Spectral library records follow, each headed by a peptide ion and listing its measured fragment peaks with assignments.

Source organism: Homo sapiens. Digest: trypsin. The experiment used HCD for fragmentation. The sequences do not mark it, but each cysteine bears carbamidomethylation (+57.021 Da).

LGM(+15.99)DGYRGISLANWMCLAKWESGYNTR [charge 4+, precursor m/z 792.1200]
mass=101.07;height=16
mass=102.06;height=17 <imm(E)>
mass=110.07;height=20
mass=120.08;height=96
mass=129.07;height=6
mass=129.10;height=100
mass=130.07;height=23
mass=130.09;height=14
mass=136.08;height=64 <imm(Y)>
mass=143.12;height=22 <a2>
mass=147.11;height=17
mass=155.08;height=9
mass=157.13;height=15
mass=159.09;height=62 <imm(W)>
mass=170.06;height=5
mass=171.11;height=24 <b2>
mass=173.13;height=28
mass=175.12;height=41 <y1>
mass=183.11;height=14
mass=183.15;height=9
mass=185.13;height=21
mass=185.16;height=11
mass=187.14;height=12
mass=197.13;height=5
mass=199.18;height=16
mass=200.14;height=14
mass=201.12;height=18
mass=212.10;height=22
mass=215.14;height=16
mass=219.15;height=13
mass=226.12;height=12
mass=227.10;height=9
mass=227.18;height=5
mass=228.13;height=15
mass=229.12;height=6
mass=233.17;height=5
mass=240.10;height=6
mass=240.13;height=6 <int GIS-H2O>
mass=242.15;height=14
mass=243.13;height=11
mass=244.17;height=14
mass=247.14;height=12
mass=258.15;height=11 <int GIS>
mass=276.17;height=15 <y2>
mass=288.20;height=9
mass=300.15;height=6
mass=325.19;height=9
mass=610.29;height=10 <y5>
mass=697.32;height=28 <y6>
mass=720.63;height=8
mass=742.85;height=11 <y12(2+)>
mass=743.35;height=11
mass=763.38;height=11
mass=808.37;height=18 <y13(2+)>
mass=826.36;height=31 <y7>
mass=827.38;height=13
mass=956.48;height=11
mass=1002.55;height=6
mass=1012.45;height=59 <y8>
mass=1066.50;height=5 <b10>
mass=1140.54;height=29 <y9>
mass=1211.58;height=19 <y10>
mass=1324.65;height=9
mass=1364.66;height=9 <b13>
Est. probability: 0.99

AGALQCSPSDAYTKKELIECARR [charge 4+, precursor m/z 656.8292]
mass=101.07;height=30 <a2>
mass=110.07;height=23
mass=120.08;height=26
mass=129.07;height=60 <b2>
mass=129.10;height=100
mass=130.09;height=17
mass=131.12;height=15
mass=133.04;height=17 <imm(C(cam))>
mass=136.08;height=26 <imm(Y)>
mass=143.12;height=11
mass=146.09;height=8
mass=147.11;height=20
mass=155.08;height=43
mass=157.06;height=20
mass=157.10;height=24 <int SP-CO>
mass=157.13;height=18
mass=175.12;height=52 <y1>
mass=181.06;height=9
mass=185.09;height=18 <int SP>
mass=197.13;height=10
mass=199.18;height=10
mass=200.10;height=72 <b3>
mass=220.08;height=26 <int CS-CO>
mass=233.16;height=10
mass=242.15;height=28 <int LQ>
mass=248.07;height=10 <int CS>
mass=272.07;height=14
mass=281.65;height=9 <y4(2+)>
mass=285.19;height=27 <a4>
mass=289.10;height=9 <int QC>
mass=300.12;height=18 <int PSD>
mass=313.19;height=15 <b4>
mass=371.15;height=10 <int PSDA>
mass=459.25;height=9 <y7(2+)>
mass=543.28;height=10
mass=546.63;height=10 <y13(3+)>
mass=574.28;height=9
mass=587.82;height=18 <y9(2+)>
mass=613.98;height=11 <y15(3+)>
mass=646.34;height=41 <y16(3+)>
mass=651.02;height=11
mass=651.87;height=12 <y10(2+)>
mass=675.34;height=9 <y17(3+)>
mass=675.68;height=13 <y17(3+) M+1>
mass=702.39;height=33 <y11(2+)>
mass=765.38;height=12 <b21(3+)>
mass=765.71;height=20 <b21(3+) M+1>
mass=783.93;height=24 <y12(2+)>
mass=800.41;height=9
mass=810.94;height=9 <y13-NH3(2+)>
mass=819.44;height=54 <y13(2+)>
mass=868.44;height=9 <y14-NH3(2+)>
mass=876.96;height=25 <y14(2+)>
mass=891.46;height=9
mass=911.47;height=11 <y15-H2O(2+)>
mass=911.96;height=12 <y15-NH3(2+)>
mass=912.46;height=17 <y15-NH3(2+) M+1>
mass=920.47;height=56 <y15(2+)>
mass=960.00;height=11 <y16-H2O(2+)>
mass=960.49;height=19 <y16-NH3(2+)>
mass=969.00;height=76 <y16(2+)>
mass=1012.51;height=23 <y17(2+)>
mass=1051.49;height=8
mass=1092.54;height=9 <y18(2+)>
Est. probability: 0.99

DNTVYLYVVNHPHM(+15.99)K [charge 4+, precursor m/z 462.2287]
mass=110.07;height=8 <imm(H)>
mass=119.05;height=6
mass=129.10;height=7 <y1-H2O>
mass=136.08;height=100 <imm(Y)>
mass=147.11;height=4 <y1>
mass=166.05;height=4
mass=171.15;height=8 <int VV-CO>
mass=173.13;height=9 <int TV-CO>
mass=185.06;height=4
mass=193.40;height=3
mass=199.11;height=3
mass=199.14;height=3 <int VV>
mass=201.12;height=3 <int TV>
mass=230.08;height=10 <b2>
mass=230.15;height=3 <y2-CH4SO>
mass=235.08;height=2
mass=235.12;height=5 <int HP>
mass=235.14;height=20 <int VY-CO>
mass=249.16;height=8 <int YL-CO>
mass=252.11;height=3 <int NH>
mass=263.11;height=17
mass=263.14;height=12 <int VY>
mass=277.15;height=5 <int YL>
mass=285.12;height=2
mass=294.15;height=9 <y2>
mass=303.13;height=2 <a3>
mass=313.11;height=19 <b3-H2O>
mass=331.12;height=11 <b3>
mass=333.16;height=3 <y5(2+)>
mass=346.18;height=2
mass=349.15;height=20
mass=351.18;height=5 <int VNH>
mass=367.21;height=3 <y3-CH4SO>
mass=384.19;height=2
mass=385.17;height=4
mass=390.18;height=7 <y6(2+)>
mass=407.72;height=5 <y7-CH4SO(2+)>
mass=412.18;height=16 <b4-H2O>
mass=413.16;height=3 <b4-NH3>
mass=422.25;height=3
mass=430.19;height=10 <b4>
mass=431.21;height=8 <y3>
mass=439.72;height=14 <y7(2+)>
mass=450.24;height=3 <int VVNH>
mass=457.25;height=7 <y8-CH4SO(2+)>
mass=464.26;height=12 <y4-CH4SO>
mass=476.18;height=2
mass=489.25;height=16 <y8(2+)>
mass=528.26;height=20 <y4>
mass=538.79;height=7 <y9-CH4SO(2+)>
mass=570.78;height=11 <y9(2+)>
mass=575.25;height=4 <b5-H2O>
mass=576.23;height=3 <b5-NH3>
mass=593.26;height=3 <b5>
mass=613.31;height=2
mass=647.31;height=3
mass=660.35;height=4
mass=665.32;height=4 <y5>
mass=688.33;height=3 <b6-H2O>
mass=689.31;height=3 <b6-NH3>
mass=715.36;height=5 <y6-CH4SO>
mass=779.36;height=7 <y6>
mass=814.43;height=6 <y7-CH4SO>
mass=878.43;height=6 <y7>
Est. probability: 0.99

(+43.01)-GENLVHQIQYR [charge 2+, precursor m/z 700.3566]
mass=101.03;height=12 <b1>
mass=102.06;height=13 <imm(E)>
mass=110.07;height=43 <imm(H)>
mass=120.08;height=3
mass=129.10;height=7
mass=136.08;height=8 <imm(Y)>
mass=155.09;height=6
mass=156.08;height=3
mass=158.09;height=7 <y1-NH3>
mass=159.08;height=5
mass=166.06;height=3
mass=175.12;height=29 <y1>
mass=187.07;height=21
mass=200.14;height=13 <int NL-CO>
mass=213.05;height=4
mass=226.08;height=9 <int EN-H2O>
mass=228.13;height=6 <int NL>
mass=229.09;height=4
mass=230.08;height=21 <b2>
mass=237.14;height=9 <int VH>
mass=242.15;height=5 <int QI>
mass=244.09;height=16 <int EN>
mass=249.10;height=4
mass=255.15;height=5
mass=266.13;height=19 <int HQ>
mass=273.12;height=4
mass=283.10;height=6
mass=299.10;height=8
mass=301.11;height=36
mass=316.13;height=8 <a3>
mass=321.16;height=8 <y2-NH3>
mass=327.09;height=9 <b3-NH3>
mass=327.20;height=3 <int NLV>
mass=338.18;height=10 <y2>
mass=344.12;height=60 <b3>
mass=361.20;height=4
mass=365.19;height=8 <int VHQ>
mass=379.21;height=7 <int HQI>
mass=386.20;height=6
mass=412.18;height=5
mass=414.20;height=5
mass=429.21;height=7 <a4>
mass=431.20;height=3
mass=440.18;height=3 <b4-NH3>
mass=449.22;height=4 <y3-NH3>
mass=457.20;height=21 <b4>
mass=466.24;height=15 <y3>
mass=468.25;height=6
mass=478.28;height=4 <int LVHQ>
mass=507.27;height=5 <int HQIQ>
mass=543.31;height=4
mass=544.32;height=6
mass=579.33;height=24 <y4>
mass=656.41;height=5
mass=690.36;height=6 <y5-NH3>
mass=693.33;height=4 <b6>
mass=707.39;height=48 <y5>
mass=821.39;height=3 <b7>
mass=827.42;height=9 <y6-NH3>
mass=844.45;height=100 <y6>
mass=943.51;height=40 <y7>
mass=953.50;height=6
mass=1056.60;height=8 <y8>
mass=1170.64;height=4 <y9>
Est. probability: 0.99

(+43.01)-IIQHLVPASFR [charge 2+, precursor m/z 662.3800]
mass=101.07;height=17 <imm(Q)>
mass=110.07;height=92 <imm(H)>
mass=120.08;height=25 <imm(F)>
mass=127.09;height=100
mass=129.10;height=52 <a1>
mass=131.12;height=6
mass=136.08;height=7
mass=157.10;height=34 <b1>
mass=158.09;height=7 <y1-NH3>
mass=159.09;height=4
mass=175.12;height=41 <y1>
mass=199.18;height=13
mass=209.10;height=5
mass=212.10;height=15
mass=220.12;height=11
mass=221.10;height=10
mass=223.16;height=13 <int HL-CO>
mass=225.16;height=5
mass=227.18;height=6
mass=235.11;height=4 <int SF>
mass=242.15;height=14 <int IQ>
mass=248.11;height=8
mass=249.10;height=21
mass=251.15;height=23 <int HL>
mass=256.13;height=6 <int PAS>
mass=257.13;height=6
mass=261.16;height=3
mass=266.13;height=10 <int QH>
mass=270.18;height=15 <b2>
mass=274.16;height=17
mass=288.20;height=6
mass=302.15;height=9
mass=305.16;height=4 <y2-NH3>
mass=311.17;height=9
mass=322.19;height=3 <y2>
mass=332.21;height=11
mass=350.22;height=12 <int HLV>
mass=355.23;height=5
mass=361.20;height=5
mass=362.18;height=21
mass=379.21;height=18 <int IQH>
mass=392.19;height=5 <y3-NH3>
mass=407.21;height=4
mass=461.25;height=5
mass=464.30;height=4
mass=492.29;height=8 <int IQHL>
mass=507.30;height=4 <a4>
mass=517.28;height=5
mass=535.30;height=13 <b4>
mass=560.28;height=17 <y5-NH3>
mass=577.31;height=94 <y5>
mass=619.36;height=6
mass=648.38;height=4 <b5>
mass=659.35;height=4 <y6-NH3>
mass=676.38;height=63 <y6>
mass=747.45;height=3 <b6>
mass=789.46;height=73 <y7>
mass=865.50;height=4
mass=926.52;height=52 <y8>
mass=1037.56;height=9 <y9-NH3>
mass=1054.58;height=19 <y9>
mass=1065.57;height=8
mass=1136.61;height=7
mass=1137.61;height=8
Est. probability: 0.99